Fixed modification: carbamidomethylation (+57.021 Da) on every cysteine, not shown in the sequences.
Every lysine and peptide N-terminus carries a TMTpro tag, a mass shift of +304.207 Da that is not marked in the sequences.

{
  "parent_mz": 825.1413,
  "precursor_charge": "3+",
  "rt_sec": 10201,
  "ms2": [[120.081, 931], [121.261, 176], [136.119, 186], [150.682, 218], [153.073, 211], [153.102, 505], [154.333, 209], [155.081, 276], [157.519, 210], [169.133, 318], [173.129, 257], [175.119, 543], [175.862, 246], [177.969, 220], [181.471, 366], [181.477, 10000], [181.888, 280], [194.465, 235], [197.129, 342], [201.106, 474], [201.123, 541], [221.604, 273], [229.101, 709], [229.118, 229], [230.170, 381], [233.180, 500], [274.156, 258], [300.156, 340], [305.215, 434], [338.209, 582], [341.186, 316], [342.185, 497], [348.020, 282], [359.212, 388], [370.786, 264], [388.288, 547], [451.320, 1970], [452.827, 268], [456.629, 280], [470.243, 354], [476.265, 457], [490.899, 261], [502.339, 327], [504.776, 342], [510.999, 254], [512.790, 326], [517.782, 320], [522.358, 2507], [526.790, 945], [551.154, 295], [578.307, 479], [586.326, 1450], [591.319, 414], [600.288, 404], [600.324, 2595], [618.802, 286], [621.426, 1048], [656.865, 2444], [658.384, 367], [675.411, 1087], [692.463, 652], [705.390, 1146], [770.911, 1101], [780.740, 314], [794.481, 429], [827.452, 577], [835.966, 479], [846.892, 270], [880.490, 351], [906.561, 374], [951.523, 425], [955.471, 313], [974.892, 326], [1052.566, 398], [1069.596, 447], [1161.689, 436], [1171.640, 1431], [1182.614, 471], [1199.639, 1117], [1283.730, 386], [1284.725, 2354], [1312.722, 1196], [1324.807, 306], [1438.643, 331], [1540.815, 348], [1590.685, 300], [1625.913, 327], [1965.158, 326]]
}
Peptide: RVDFETFLPMLQAVAK
Probability: 0.99
Modified residues: only the fixed ones | Theoretical neutral mass: 2472.4060 Da | Precursor mass error: -1.6 ppm | Backbone bonds with an ion: 12 of 15 | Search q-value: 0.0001 | Order taken from the database: R1-D3, F4-E5
What each peak is:
m/z 120.081: immonium F
m/z 305.215: cleaved tag
m/z 338.209: b3++
m/z 342.185: internal LPM
m/z 451.320: y1
m/z 470.243: internal PMLQ
m/z 476.265: b5++
m/z 517.782: b6-H2O++
m/z 522.358: y2
m/z 526.790: b6++
m/z 591.319: b7-H2O++
m/z 600.324: b7++
m/z 621.426: y3
m/z 656.865: b8++
m/z 658.384: b3-NH3
m/z 675.411: b3
m/z 692.463: y4
m/z 705.390: b9++
m/z 770.911: b10++
m/z 827.452: b11++
m/z 951.523: b5
m/z 1052.566: b6
m/z 1161.689: y8
m/z 1171.640: a7
m/z 1182.614: b7-NH3
m/z 1199.639: b7
m/z 1284.725: a8
m/z 1312.722: b8
m/z 1540.815: b10

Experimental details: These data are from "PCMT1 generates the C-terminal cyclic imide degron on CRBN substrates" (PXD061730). Organisms in this study: Homo sapiens and Mus musculus. Conditions of this sample: run type: fraction series; material: hippocampus; tmt channels: wild type and Crbn knockout mice (4 each); fraction: 14. Cleaved with trypsin. Data were collected with HCD fragmentation on Orbitrap Eclipse.